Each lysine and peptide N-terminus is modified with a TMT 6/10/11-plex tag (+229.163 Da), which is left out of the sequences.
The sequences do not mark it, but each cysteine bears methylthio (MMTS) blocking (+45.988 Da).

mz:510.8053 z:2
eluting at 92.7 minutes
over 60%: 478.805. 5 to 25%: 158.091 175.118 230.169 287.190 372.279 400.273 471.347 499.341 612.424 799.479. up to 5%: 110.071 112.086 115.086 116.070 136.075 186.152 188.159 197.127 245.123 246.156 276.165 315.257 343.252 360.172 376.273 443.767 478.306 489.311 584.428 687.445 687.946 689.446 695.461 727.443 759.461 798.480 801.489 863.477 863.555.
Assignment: GLVLM(+15.99)SR
Reliability: 99%
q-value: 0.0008; Observed mass: 1019.596 Da; Order not shown by the fragments: none
Labelled peaks: 478.805: p-CH4SO++, 230.169: whole tag, 400.273: b2, 175.118: y1, 499.341: b3, 471.347: a3, 372.279: a2, 287.190: b1, 612.424: b4, 158.091: y1-NH3, 245.123: y2-NH3, 112.086: imm(R-NH3), 584.428: a4, 695.461: b5-CH4SO, 759.461: b5

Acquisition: Species listed for the study: Mus musculus and Rattus norvegicus. The enzyme used for digestion was trypsin. MS instrument: Q Exactive HF.